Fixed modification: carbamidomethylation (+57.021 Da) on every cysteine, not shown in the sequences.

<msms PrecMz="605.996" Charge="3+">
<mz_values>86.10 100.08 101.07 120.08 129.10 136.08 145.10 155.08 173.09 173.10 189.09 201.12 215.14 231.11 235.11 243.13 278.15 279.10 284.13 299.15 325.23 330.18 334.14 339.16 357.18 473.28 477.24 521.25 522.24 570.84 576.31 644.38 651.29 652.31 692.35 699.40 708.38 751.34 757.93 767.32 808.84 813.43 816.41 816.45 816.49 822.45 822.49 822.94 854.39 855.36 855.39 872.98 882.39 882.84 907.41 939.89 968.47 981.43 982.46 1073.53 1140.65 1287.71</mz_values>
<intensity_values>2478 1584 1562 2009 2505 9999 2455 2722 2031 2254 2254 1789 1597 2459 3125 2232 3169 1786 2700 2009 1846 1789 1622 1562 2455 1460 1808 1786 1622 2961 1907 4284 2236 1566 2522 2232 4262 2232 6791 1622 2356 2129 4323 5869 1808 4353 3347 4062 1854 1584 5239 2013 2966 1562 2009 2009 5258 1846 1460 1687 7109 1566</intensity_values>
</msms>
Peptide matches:
1. ATEVQFPVKPVVSSEAK	90%
Modifications: none; Theoretical neutral mass: 1814.9778 Da; Backbone bonds with an ion: 7 of 16; Source protein: Serine/threonine-protein kinase tousled-like 1 (TLK1, Q9UKI8); Protein positions: 692-708; Protein's organism: Homo sapiens; Measured neutral mass: 1814.966 Da
Marked peaks: y11 (1140.65), y14^2+ (757.93), y8 (816.45), y15^2+ (822.45), y11^2+ (570.84), b2-18 (155.08), b3-18 (284.13), a2 (145.10), int(EVQ) (357.18), y13-18^2+ (699.40), y16^2+ (872.98), imm F (120.08), y2-17 (201.12), y5 (521.25), y12 (1287.71), imm Q (101.07)

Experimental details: Origin (species): Homo sapiens. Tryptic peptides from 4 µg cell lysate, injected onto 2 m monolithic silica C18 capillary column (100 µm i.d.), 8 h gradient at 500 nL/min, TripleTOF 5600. Sample details: material: induced pluripotent stem cells; strain: 32R1-P32. The protease used was trypsin. The instrument used was TripleTOF 5600.